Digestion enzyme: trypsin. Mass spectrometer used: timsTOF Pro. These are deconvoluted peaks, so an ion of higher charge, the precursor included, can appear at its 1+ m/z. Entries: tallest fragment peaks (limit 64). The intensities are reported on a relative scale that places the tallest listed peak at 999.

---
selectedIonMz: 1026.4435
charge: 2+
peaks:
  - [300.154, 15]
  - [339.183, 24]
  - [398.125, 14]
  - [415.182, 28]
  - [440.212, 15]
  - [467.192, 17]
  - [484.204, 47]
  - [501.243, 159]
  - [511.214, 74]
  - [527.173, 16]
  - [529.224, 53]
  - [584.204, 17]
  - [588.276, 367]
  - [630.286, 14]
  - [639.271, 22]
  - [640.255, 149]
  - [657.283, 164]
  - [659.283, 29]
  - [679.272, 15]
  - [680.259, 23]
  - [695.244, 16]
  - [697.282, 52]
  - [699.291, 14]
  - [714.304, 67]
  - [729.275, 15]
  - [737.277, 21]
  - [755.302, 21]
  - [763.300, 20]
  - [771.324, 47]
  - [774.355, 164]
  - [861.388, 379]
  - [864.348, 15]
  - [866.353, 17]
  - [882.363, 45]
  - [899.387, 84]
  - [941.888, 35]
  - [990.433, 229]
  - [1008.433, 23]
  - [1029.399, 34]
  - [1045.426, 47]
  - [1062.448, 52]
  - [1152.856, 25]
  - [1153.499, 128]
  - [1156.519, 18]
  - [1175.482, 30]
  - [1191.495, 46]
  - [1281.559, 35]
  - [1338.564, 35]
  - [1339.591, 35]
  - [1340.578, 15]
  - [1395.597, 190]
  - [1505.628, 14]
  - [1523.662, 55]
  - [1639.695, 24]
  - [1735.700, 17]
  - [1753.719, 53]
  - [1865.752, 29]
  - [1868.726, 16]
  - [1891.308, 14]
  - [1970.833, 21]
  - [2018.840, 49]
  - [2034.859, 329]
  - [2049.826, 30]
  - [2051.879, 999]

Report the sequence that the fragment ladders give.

A precursor at m/z 1026.4435 with charge 2+ means a neutral mass of 2050.872 Da.

y ladder, starting at 19.018 for water plus a proton, read from the C-terminus:
y ion 501.243: +482.225 = a gap that this step does not resolve
y ion 588.276: +87.033 = S
y ion 774.355: +186.079 = W
y ion 861.388: +87.033 = S
y ion 990.433: +129.045 = E
y ion 1153.499: +163.066 = Y
y ion 1281.559: +128.060 = Q
y ion 1338.564: +57.005 = G
y ion 1395.597: +57.033 = G
y ion 1523.662: +128.065 = Q
Taking the last y ion from MH+ leaves 528.22 = a gap that this step does not resolve

b series (read from the N-terminus; start 1.007, a proton):
b ion 300.154: +299.147 = a mass that would fit L/I + W
b ion 415.182: +115.028 = D
b ion 529.224: +114.042 = N
b ion 657.283: +128.059 = Q
b ion 714.304: +57.021 = G
b ion 771.324: +57.020 = G
b ion 899.387: +128.063 = Q
b ion 1062.448: +163.061 = Y
b ion 1191.495: +129.047 = E

Reading, N- to C-terminus: [gap 299.147]DNQGGQYESWS[gap 482.225] (unresolved stretches are given as masses).

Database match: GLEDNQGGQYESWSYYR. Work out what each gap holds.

299.147 Da is GLE, whose residues add up to 299.148.
482.225 Da is YYR, whose residues add up to 482.228.
Peptide mass: 2050.866 Da (calculated).

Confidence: firm, 99%
Fragment matches:
mz,ion
2051.879,p
861.388,y6
588.276,y4
990.433,y7
1395.597,y11
774.355,y5
657.283,b6
501.243,y3
640.255,b6-NH3
1153.499,y8
899.387,b9
511.214,b5-H2O
714.304,b7
1523.662,y12
529.224,b5
697.282,b7-NH3
1062.448,b10
1045.426,b10-NH3
771.324,b8
1191.495,b11
882.363,b9-NH3
1338.564,y10
1281.559,y9
415.182,b4
639.271,b6-H2O
1735.700,y14-NH3
300.154,b3
1505.628,y12-H2O